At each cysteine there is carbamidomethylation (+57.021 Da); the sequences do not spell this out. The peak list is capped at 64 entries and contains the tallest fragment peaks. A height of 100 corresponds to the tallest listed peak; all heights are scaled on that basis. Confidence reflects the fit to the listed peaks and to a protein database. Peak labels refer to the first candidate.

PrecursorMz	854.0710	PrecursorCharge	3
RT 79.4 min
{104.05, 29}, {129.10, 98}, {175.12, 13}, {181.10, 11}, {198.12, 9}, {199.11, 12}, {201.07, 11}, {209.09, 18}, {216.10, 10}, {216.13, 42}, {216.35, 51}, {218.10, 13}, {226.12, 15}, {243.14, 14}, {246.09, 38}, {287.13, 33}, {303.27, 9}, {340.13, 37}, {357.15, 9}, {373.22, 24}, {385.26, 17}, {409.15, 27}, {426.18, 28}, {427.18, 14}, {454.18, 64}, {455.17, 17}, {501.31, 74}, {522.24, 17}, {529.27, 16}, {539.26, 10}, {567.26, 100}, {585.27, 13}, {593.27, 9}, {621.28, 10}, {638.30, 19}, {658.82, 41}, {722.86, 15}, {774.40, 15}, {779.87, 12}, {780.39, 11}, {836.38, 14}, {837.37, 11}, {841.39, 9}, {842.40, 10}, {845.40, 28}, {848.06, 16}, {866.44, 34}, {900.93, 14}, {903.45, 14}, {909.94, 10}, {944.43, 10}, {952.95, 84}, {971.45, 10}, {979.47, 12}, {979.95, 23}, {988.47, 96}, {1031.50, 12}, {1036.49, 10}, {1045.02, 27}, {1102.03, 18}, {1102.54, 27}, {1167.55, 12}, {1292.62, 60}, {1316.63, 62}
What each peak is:
* 175.12 = y1 +R
* 373.22 = y3 +PT
* 501.31 = y4 +K
* 774.40 = y7 +SAD
* 903.45 = y8 +E
* 1031.50 = y9 +Q
* 1316.63 = y12 +PGM
* 658.82 = y12++
* 722.86 = y13++ +K
* 845.40 = y15++ +MN
* 952.95 = y17++ +SQ
* 988.47 = y18++ +A
* 1045.02 = y19++ +L
* 1102.03 = y20++ +N
* 1167.55 = y21++ +M
* 585.27 = b5
* 900.93 = y16-NH3++
* 944.43 = y17-NH3++
* 979.47 = y18-H2O++
* 979.95 = y18-NH3++
* 1036.49 = y19-NH3++
* 209.09 = b2-H2O
* 340.13 = b3-H2O
* 454.18 = b4-H2O
* 455.17 = b4-NH3
* 567.26 = b5-H2O
* 638.30 = b6-H2O
* 199.11 = a2
* 848.06 = prec-H2O+++
* 216.10 = SQ internal
* 218.10 = MN-CO internal
* 243.14 = NK internal
* 246.09 = MN internal
* 287.13 = ASQ internal
* 104.05 = immonium M
* 1102.54 = y20++ isotope
Best hit: EPMNLASQMNKPGMQESADKPTR 99%
Mods: none
Calculated mass: 2559.1880 Da
Mass error: +1.2 ppm
Bond coverage: 14 of 22
Source protein: Protein SCAI (SCAI, Q8N9R8)
Residues the ladder does not order: E1-P2, S7-Q8, M9-N10, P12-M14, S17-D19, P21-T22

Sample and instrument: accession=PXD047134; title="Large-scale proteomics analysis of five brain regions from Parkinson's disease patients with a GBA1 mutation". This sample is of Homo sapiens origin. Recorded for this sample: material: brain tissue; clinical group: control. Proteolysis: trypsin. Mass spectrometer: Q Exactive HF. Fragmentation method: HCD.